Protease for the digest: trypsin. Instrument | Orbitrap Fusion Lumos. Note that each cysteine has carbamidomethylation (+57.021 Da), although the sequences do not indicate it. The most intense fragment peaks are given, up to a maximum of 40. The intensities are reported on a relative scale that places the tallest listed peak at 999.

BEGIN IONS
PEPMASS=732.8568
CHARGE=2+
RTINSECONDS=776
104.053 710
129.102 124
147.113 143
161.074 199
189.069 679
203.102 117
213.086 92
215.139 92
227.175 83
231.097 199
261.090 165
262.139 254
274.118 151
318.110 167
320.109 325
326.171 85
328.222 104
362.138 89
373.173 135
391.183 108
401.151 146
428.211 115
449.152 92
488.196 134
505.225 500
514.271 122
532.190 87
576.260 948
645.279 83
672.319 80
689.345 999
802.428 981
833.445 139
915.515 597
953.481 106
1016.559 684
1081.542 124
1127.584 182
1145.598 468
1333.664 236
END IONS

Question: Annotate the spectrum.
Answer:
  104.05 imm(M)
  129.10 y1-H2O
  147.11 y1
  161.07 a2
  189.07 b2
  203.10 internal ET-CO
  213.09 internal ET-H2O
  215.14 internal TL
  227.18 internal LL
  231.10 internal ET
  261.09 internal ME
  262.14 y2
  318.11 internal GME
  320.11 b3
  328.22 internal TLL
  362.14 internal MET
  373.17 y3-H2O
  391.18 y3
  428.21 internal LANE
  449.15 b4
  488.20 y4-NH3
  505.23 y4
  532.19 b5-H2O
  576.26 y5
  672.32 y6-NH3
  689.35 y6
  802.43 y7
  915.52 y8
  1016.56 y9
  1127.58 y10-H2O
  1145.60 y10
  1333.66 y12

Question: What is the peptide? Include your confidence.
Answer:
  MGMETLLLANEDK (99%)

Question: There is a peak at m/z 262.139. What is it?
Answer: m/z 262.139 represents y2, namely the last 2 residues (DK), charge 1+.